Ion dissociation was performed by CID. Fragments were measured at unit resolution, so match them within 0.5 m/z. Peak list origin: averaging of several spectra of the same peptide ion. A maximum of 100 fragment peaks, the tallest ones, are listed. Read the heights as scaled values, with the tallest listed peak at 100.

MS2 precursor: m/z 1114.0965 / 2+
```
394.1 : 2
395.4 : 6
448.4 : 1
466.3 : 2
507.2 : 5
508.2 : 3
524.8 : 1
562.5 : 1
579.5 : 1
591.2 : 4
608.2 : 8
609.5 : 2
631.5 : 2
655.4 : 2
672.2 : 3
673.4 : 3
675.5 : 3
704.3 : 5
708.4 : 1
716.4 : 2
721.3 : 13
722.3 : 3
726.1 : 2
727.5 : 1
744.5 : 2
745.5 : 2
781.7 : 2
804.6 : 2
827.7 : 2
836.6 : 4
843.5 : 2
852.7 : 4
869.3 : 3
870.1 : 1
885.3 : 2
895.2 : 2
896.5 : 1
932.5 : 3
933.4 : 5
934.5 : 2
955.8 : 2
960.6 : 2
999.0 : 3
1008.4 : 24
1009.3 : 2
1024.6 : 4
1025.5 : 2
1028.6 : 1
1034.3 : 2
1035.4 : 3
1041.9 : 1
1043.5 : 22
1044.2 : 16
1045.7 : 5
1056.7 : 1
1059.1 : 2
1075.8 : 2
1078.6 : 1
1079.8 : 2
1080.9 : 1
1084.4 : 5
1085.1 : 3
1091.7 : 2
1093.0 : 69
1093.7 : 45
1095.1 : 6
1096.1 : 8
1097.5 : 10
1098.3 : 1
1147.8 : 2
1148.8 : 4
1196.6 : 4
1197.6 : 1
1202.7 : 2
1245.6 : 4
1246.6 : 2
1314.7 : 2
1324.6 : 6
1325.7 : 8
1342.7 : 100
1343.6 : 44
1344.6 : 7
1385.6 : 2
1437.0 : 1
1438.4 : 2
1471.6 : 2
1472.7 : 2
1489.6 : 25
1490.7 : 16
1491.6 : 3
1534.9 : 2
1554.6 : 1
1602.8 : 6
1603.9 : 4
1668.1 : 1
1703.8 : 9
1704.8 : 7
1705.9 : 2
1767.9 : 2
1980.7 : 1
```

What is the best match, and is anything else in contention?
(ac)-VAPTITLFPPSKEELNEATK, probability 0.99

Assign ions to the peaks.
{"1342.7": "y12", "1343.6": "y12 M+1", "1489.6": "y13", "1008.4": "y18 2+", "1043.5": "y9-H2O or y19 2+", "1490.7": "y13 M+1", "721.3": "b7-NH3", "1703.8": "y15", "1325.7": "y12-NH3", "608.2": "b6-NH3", "1704.8": "y15 M+1", "1324.6": "y12-H2O", "1602.8": "y14", "933.4": "y8", "507.2": "b5-NH3", "1245.6": "y11", "1603.9": "y14 M+1", "722.3": "b7-NH3 M+1", "999.0": "y18-H2O 2+", "675.5": "y6", "1246.6": "y11 M+1", "934.5": "y8 M+1"}